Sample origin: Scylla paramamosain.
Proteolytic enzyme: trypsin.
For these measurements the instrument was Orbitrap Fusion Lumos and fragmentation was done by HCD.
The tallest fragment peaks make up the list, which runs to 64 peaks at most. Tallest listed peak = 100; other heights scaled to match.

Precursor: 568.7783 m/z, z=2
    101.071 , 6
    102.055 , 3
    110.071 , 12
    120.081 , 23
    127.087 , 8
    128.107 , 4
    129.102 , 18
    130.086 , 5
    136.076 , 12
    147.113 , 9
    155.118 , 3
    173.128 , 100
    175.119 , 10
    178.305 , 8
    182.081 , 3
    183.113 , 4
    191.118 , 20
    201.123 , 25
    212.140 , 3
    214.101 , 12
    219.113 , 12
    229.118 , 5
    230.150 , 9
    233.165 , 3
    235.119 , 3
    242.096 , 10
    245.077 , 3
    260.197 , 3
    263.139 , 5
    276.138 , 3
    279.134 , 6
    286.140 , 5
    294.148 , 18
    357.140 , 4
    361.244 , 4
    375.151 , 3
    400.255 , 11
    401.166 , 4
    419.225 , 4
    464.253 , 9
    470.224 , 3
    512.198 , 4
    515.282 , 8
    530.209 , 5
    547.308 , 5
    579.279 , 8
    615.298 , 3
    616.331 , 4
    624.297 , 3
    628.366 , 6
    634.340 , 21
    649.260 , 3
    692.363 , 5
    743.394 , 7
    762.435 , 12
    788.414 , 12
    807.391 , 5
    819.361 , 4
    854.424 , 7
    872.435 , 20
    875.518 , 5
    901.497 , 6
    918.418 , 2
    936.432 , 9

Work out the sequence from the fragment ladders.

The neutral mass calculated from the precursor m/z 568.7783 and charge 2+ is 1135.542 Da.

Series: y; read from: C-terminus; start: water plus a proton (19.018):
y1 147.113: +128.095 = K
y2 294.148: +147.035 = M(+15.99)
y4 464.253: +170.105 = a gap that may be A + V, or G + L/I (this step gives no order)
y5 579.279: +115.026 = D
y6 692.363: +113.084 = L/I
y7 807.391: +115.028 = D
y8 936.432: +129.041 = E
Step from the last y ion to MH+: 200.12 = a gap that may be L/I + S, or T + V (this step gives no order)

The steps fix [200.12 Da]EDLD[170.105 Da]M[Oxidation]K, where a mass stands for residues that they leave open. Each L may be isoleucine.

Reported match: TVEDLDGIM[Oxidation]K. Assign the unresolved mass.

The gap of 200.12 is TV, calculated 200.116.
The gap of 170.105 is GI, calculated 170.106.
Peptide mass: 1135.543 Da (calculated).

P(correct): 99%
Matched peaks: 147.113: y1, 294.148: y2, 464.253: y4, 579.279: y5, 692.363: y6, 807.391: y7, 936.432: y8, 201.123: b2, 129.102: y1-H2O, 130.086: y1-NH3, 230.150: y2-CH4SO, 276.138: y2-H2O, 400.255: y4-CH4SO, 515.282: y5-CH4SO, 628.366: y6-CH4SO, 743.394: y7-CH4SO, 872.435: y8-CH4SO, 918.418: y8-H2O, 183.113: b2-H2O, 173.128: a2, 286.140: internal LDG, 401.166: internal DLDG, 102.055: immonium E